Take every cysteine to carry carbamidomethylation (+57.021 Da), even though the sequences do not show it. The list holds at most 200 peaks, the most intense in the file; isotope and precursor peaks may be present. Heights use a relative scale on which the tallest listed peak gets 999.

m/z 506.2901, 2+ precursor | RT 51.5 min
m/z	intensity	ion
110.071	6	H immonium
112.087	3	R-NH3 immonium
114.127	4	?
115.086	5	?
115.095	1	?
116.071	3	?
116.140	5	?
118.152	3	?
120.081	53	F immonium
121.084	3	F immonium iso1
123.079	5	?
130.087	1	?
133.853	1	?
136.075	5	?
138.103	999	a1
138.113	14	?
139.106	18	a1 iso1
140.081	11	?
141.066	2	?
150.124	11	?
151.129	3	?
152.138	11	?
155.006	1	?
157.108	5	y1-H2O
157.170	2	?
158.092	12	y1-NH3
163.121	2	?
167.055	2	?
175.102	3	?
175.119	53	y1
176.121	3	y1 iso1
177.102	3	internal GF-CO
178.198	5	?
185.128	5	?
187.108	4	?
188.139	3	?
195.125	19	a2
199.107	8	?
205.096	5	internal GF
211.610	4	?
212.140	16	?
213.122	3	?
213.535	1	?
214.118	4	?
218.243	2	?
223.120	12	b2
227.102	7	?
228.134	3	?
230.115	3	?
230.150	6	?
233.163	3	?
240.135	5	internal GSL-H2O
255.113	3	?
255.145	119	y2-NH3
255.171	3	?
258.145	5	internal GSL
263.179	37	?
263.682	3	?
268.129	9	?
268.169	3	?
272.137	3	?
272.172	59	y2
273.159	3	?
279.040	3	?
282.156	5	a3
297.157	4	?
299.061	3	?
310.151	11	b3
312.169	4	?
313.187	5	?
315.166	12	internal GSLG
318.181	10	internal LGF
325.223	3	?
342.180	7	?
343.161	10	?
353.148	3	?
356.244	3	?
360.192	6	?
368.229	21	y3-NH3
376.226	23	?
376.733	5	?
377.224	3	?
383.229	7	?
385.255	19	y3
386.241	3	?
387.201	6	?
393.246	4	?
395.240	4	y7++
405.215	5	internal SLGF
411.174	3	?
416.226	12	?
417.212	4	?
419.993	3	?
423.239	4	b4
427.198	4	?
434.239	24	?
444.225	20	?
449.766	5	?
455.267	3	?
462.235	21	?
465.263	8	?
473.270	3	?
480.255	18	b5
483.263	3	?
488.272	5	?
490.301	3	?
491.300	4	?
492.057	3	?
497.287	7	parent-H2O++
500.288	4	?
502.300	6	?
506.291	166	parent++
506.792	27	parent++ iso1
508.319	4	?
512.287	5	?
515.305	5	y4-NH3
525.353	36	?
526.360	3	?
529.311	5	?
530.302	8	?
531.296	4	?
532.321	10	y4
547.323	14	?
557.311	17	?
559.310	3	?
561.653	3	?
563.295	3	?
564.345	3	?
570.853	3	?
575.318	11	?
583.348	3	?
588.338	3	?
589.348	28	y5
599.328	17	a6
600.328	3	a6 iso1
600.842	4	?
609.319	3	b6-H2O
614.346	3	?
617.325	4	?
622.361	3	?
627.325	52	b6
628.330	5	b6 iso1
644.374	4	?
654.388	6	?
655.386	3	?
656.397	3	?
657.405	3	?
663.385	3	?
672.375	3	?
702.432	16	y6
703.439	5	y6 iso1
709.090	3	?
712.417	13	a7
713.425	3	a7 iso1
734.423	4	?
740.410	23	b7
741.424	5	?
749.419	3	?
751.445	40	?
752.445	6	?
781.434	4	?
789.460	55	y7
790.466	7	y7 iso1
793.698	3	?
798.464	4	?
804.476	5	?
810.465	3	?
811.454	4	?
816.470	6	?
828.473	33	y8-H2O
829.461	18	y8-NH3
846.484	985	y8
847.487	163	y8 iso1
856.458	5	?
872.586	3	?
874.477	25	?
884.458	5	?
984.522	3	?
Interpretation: (me2)-HGSLGFLPR [very likely]
Mass error: -0.5 ppm | Intensity explained: 80% | Cleavages seen: 8 of 8 | Source protein: Large ribosomal subunit protein uL3 (Rpl3, P27659) | Organism: Mus musculus

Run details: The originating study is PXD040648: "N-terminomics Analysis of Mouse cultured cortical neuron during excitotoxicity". The specimen is from Mus musculus. Sample conditions: strain: C57BL/6; material: primary cortical neurons (embryonic, 7 days in vitro); medium: neurobasal medium with B27; extract: N-terminal peptide enrichment (TAILS); fraction: fraction 2. Proteins were proteolysed with trypsin. Spectra were acquired by HCD fragmentation; the instrument was LTQ Orbitrap.